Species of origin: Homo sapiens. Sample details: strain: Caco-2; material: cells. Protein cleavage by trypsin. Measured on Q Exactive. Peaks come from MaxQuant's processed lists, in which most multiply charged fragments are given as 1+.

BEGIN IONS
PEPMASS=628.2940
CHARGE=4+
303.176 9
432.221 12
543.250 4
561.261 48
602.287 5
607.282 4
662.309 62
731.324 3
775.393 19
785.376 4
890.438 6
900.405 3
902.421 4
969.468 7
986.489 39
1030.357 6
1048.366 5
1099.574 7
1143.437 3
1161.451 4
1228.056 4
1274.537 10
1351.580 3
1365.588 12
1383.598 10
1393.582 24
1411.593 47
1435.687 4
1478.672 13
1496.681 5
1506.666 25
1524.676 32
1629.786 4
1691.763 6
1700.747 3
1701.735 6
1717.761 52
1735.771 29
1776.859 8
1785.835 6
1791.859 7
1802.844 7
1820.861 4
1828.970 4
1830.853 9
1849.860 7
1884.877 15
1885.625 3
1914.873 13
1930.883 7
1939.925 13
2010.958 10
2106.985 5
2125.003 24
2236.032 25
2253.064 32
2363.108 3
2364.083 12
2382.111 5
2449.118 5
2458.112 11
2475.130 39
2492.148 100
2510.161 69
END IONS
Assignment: EQQNAFYEILHLPNLTEEQR, carrying a calcium ion in place of two protons (+37.947 Da) at an undetermined site
Estimated confidence: 90%
Taxon: Staphylococcus aureus
Fragment annotation:
- precursor, 2510.161
- y(5), 662.309
- b(14)-H2O, 1717.761
- y(4), 561.261
- b(11), 1411.593
- y(8), 986.489
- y(18), 2253.064
- b(12), 1524.676
- b(14), 1735.771
- b(12)-H2O, 1506.666
- y(18)-NH3, 2236.032
- y(17), 2125.003
- b(11)-H2O, 1393.582
- y(6), 775.393
- y(15), 1939.925
- y(3), 432.221
- y(19)-NH3, 2364.083
- a(11), 1383.598
- y(16), 2010.958
- b(10), 1274.537
- b(15)-H2O, 1830.853
- y(2), 303.176
- y(9), 1099.574
- y(8)-NH3, 969.468
- b(8)-H2O, 1030.357
- a(12), 1496.681
- b(8), 1048.366
- y(17)-H2O, 2106.985
- y(4)-H2O, 543.250
- y(13), 1629.786
- b(9), 1161.451
- y(19)-H2O, 2363.108
- b(9)-H2O, 1143.437